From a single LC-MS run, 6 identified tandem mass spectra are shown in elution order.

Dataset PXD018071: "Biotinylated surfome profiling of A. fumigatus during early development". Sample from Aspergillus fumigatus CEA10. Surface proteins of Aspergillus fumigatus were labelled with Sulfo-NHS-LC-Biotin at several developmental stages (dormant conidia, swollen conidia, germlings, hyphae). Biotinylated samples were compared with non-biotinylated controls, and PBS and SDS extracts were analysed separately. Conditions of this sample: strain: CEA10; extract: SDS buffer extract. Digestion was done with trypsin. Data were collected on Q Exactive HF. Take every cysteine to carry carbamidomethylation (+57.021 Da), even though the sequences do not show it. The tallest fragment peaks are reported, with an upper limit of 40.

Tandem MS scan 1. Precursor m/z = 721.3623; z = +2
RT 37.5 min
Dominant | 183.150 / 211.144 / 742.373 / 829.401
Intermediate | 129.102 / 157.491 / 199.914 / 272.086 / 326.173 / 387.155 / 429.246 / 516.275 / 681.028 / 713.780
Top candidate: SSDPLISPESPANK
Certainty: fairly confident
Next best: -
Mods: none
Elemental formula: C61H100N16O24
Precursor error: +0.3 ppm
Bond coverage: 5 of 13
Observed mass: 1440.710 Da
Residues the ladder does not order: S1-P4, P8-E9, P11-K14
Peaks accounted for: 429.246 -> y4 | 516.275 -> y5 | 742.373 -> y7 | 829.401 -> y8 | 387.155 -> b4 | 129.102 -> y1-18 | 272.086 -> b3-18 | 183.150 -> int PL-28 | 211.144 -> int PL | 326.173 -> int DPL

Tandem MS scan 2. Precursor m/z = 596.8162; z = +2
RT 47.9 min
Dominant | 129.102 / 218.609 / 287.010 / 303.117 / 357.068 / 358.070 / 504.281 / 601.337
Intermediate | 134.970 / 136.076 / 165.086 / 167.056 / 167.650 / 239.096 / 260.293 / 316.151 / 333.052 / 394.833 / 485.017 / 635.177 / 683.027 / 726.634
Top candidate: LSDYIPPPYK
Certainty: fairly confident
Next best: -
Mods: none
Elemental formula: C58H85N11O16
Precursor error: +0.2 ppm
Bond coverage: 3 of 9
Observed mass: 1191.618 Da
Residues the ladder does not order: L1-D3, Y4-I5, P7-K10
Peaks accounted for: 504.281 -> y4 | 601.337 -> y5 | 316.151 -> b3 | 129.102 -> y1-18 | 136.076 -> imm Y

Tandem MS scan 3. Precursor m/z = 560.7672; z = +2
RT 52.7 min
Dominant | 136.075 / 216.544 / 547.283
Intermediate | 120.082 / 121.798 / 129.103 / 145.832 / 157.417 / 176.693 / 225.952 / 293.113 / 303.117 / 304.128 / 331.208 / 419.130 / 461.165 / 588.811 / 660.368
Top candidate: (pyro)-QGYEITDVGR
Certainty: fairly confident
Next best: -
Mods: cyclisation to pyroglutamate on the N-terminus
Elemental formula: C48H73N13O18
Precursor error: +0.2 ppm
Bond coverage: 3 of 9
Observed mass: 1119.520 Da
Residues the ladder does not order: Q1-E4, T6-D7, V8-R10
Peaks accounted for: 331.208 -> y3 | 547.283 -> y5 | 660.368 -> y6 | 461.165 -> b4 | 304.128 -> a3 | 293.113 -> int YE | 136.075 -> imm Y

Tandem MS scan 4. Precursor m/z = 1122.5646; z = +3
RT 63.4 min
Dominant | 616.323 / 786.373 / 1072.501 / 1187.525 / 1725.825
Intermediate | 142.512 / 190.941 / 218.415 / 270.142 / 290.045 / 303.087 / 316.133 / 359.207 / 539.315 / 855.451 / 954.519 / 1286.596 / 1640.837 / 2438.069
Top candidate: RMASVAPAAVSGEATGAIPATGLVDGQTPSNESPR
Certainty: fairly confident
Next best: -
Mods: none
Elemental formula: C140H233N43O51S
Precursor error: +1.1 ppm
Bond coverage: 9 of 34
Observed mass: 3364.672 Da
Residues the ladder does not order: R1-A6, P7-A9, S11-I18, P19-L23, G26-T28, P29-E32, S33-R35
Peaks accounted for: 359.207 -> y3 | 786.373 -> y7 | 1072.501 -> y10 | 1187.525 -> y11 | 1286.596 -> y12 | 1725.825 -> y17 | 616.323 -> b6 | 855.451 -> b9 | 954.519 -> b10 | 1640.837 -> b18 | 270.142 -> int PAT | 539.315 -> int PATGLV

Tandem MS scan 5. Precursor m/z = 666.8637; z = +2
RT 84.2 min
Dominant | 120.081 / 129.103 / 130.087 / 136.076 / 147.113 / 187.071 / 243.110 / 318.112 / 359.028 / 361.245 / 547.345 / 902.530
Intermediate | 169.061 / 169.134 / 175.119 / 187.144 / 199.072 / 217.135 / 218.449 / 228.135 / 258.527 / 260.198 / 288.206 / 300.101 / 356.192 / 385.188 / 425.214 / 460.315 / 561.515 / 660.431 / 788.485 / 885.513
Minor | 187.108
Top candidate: EGMLNQLSVTLK
Certainty: confident
Next best: -
Mods: none
Elemental formula: C57H101N15O19S
Precursor error: +0.7 ppm
Bond coverage: 10 of 11
Observed mass: 1331.713 Da
Residues the ladder does not order: E1-G2
Peaks accounted for: 147.113 -> y1 | 260.198 -> y2 | 361.245 -> y3 | 460.315 -> y4 | 547.345 -> y5 | 660.431 -> y6 | 788.485 -> y7 | 902.530 -> y8 | 187.071 -> b2 | 318.112 -> b3 | 129.103 -> y1-18 | 130.087 -> y1-17 | 885.513 -> y8-17 | 169.061 -> b2-18 | 300.101 -> b3-18 | 187.108 -> int SV | 228.135 -> int LN | 243.110 -> int NQ | 356.192 -> int LNQ

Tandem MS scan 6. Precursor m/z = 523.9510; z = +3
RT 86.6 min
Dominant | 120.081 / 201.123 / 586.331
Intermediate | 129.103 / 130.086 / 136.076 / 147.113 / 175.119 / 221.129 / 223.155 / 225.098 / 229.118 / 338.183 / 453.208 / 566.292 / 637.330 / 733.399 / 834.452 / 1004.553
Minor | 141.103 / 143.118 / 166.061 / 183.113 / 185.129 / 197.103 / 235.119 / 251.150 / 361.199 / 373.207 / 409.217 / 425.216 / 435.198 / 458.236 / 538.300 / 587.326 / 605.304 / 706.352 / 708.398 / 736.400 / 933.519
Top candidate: DLSHIAVTFGRPEK
Certainty: confident
Next best: -
Mods: none
Elemental formula: C70H112N20O21
Precursor error: +0.1 ppm
Bond coverage: 9 of 13
Observed mass: 1568.831 Da
Residues the ladder does not order: D1-L2, S3-H4, G10-R11, P12-E13
Peaks accounted for: 147.113 -> y1 | 373.207 -> y3 | 586.331 -> y5 | 733.399 -> y6 | 834.452 -> y7 | 933.519 -> y8 | 1004.553 -> y9 | 229.118 -> b2 | 453.208 -> b4 | 566.292 -> b5 | 637.330 -> b6 | 736.400 -> b7 | 129.103 -> y1-18 | 130.086 -> y1-17 | 409.217 -> y7-17^2 | 435.198 -> b4-18 | 201.123 -> a2 | 425.216 -> a4 | 538.300 -> a5 | 185.129 -> int IA | 197.103 -> int SH-28 | 223.155 -> int HI-28 | 225.098 -> int SH | 251.150 -> int HI | 338.183 -> int LSH | 361.199 -> int FGR | 120.081 -> imm F